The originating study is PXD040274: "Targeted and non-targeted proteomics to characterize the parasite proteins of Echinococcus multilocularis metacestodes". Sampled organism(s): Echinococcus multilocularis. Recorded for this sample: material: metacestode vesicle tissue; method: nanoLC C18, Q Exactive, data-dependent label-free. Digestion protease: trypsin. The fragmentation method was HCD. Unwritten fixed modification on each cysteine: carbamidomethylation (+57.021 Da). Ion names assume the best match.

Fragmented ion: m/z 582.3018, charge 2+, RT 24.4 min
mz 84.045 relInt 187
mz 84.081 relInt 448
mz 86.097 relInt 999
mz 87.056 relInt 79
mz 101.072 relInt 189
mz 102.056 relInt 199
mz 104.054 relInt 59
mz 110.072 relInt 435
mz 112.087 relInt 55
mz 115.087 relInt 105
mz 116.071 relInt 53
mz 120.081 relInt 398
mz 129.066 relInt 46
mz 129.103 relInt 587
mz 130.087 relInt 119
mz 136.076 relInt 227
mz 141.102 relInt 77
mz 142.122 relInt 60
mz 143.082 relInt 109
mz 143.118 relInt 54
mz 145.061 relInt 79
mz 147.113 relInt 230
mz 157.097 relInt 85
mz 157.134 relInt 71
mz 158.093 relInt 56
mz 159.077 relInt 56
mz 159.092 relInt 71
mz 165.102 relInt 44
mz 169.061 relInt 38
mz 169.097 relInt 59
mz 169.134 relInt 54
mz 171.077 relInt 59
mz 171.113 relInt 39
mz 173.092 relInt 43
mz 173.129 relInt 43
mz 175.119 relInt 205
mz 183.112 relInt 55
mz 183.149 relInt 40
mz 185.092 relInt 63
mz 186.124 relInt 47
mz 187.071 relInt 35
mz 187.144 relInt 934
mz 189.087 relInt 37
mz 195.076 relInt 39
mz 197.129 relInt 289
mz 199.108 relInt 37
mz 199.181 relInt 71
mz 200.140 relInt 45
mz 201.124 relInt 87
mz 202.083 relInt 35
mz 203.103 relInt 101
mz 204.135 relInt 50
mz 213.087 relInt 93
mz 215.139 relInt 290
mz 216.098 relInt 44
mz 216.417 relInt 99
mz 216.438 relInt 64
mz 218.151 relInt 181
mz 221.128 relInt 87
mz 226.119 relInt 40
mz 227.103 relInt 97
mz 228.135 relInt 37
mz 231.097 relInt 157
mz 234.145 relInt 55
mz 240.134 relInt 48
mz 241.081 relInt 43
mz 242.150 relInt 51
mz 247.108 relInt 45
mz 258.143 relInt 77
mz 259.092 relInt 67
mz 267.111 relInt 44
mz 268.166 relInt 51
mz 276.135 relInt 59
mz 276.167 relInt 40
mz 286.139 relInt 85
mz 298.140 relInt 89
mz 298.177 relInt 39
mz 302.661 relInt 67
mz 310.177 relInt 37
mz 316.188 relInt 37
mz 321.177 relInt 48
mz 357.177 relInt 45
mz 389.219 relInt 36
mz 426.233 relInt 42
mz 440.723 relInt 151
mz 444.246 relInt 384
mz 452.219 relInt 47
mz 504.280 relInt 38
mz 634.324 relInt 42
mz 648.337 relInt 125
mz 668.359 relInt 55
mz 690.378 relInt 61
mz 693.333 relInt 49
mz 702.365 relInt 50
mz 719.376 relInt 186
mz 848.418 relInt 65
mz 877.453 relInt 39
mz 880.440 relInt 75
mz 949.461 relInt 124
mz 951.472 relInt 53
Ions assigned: imm L/I at 86.097, a(2) at 187.144, y(1)-H2O at 129.103, imm K-NH3 at 84.081, imm F at 120.081, y(4) at 444.246, b(2) at 215.139, b(2)-H2O at 197.129, y(1) at 147.113, imm E at 102.056, imm E-H2O at 84.045, y(7) at 719.376, y(2) at 218.151, y(6) at 648.337, y(9) at 949.461, y(1)-NH3 at 130.087, internal PEA at 298.140, y(2)-NH3 at 201.124, y(8) at 848.418, internal AGF at 276.135, y(2)-H2O at 200.140, y(4)-H2O at 426.233, b(3)-H2O at 298.177, b(3) at 316.188
Proposed peptide: TLTEAGFPEAK
Posterior probability: 99%
Modified residues: none
Monoisotopic mass: 1162.5870 Da
Mass error: +1.8 ppm
Intensity explained: 53%
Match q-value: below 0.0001
From protein: Exocyst complex component 8 (EmuJ_000902400, A0A068YGA8)
Location: 591-601
Species: Echinococcus multilocularis
Observed mass: 1162.589 Da
Residues whose order the peaks leave open: T1-L2, G6-F7, P8-E9